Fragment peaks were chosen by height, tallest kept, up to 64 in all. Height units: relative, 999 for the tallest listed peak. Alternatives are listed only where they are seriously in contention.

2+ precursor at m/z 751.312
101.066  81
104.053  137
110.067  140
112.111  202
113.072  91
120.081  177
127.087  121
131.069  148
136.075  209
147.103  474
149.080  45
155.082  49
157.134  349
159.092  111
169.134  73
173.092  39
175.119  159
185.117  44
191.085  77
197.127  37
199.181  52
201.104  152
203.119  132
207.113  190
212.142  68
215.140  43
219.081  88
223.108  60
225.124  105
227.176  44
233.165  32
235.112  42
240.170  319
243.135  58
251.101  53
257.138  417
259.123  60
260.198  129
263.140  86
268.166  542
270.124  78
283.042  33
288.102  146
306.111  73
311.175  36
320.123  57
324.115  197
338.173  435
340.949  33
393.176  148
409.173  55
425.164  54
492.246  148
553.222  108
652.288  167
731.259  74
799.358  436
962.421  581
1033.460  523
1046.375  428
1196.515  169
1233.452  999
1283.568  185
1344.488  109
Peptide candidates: {"MSSYAYFVQTC[Methylthio]R": "very likely, 90%"}
PTMs: methylthio (MMTS) blocking on C11; Molecular formula: C65H96N16O19S3; Calculated mass: 1500.6200 Da; Matched intensity: 31%; Cleavages seen: 10 of 11; Precursor neutral mass: 1500.609 Da; Stretches of unproven order: M1-S2
Peak annotations:
* 104.05 = imm(M)
* 120.08 = imm(F)
* 136.08 = imm(Y)
* 175.12 = y1
* 191.09 = a2
* 219.08 = b2
* 288.10 = b3-18
* 306.11 = b3
* 324.12 = y2
* 409.17 = int SSYA
* 425.16 = y3
* 553.22 = y4
* 652.29 = y5
* 799.36 = y6
* 962.42 = y7
* 1033.46 = y8
* 1196.52 = y9

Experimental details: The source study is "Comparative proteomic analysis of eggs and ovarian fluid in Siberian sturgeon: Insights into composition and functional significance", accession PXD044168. The biological source of the sample is Acipenser baerii. Digestion enzyme: trypsin. The data come from Orbitrap Exploris 480.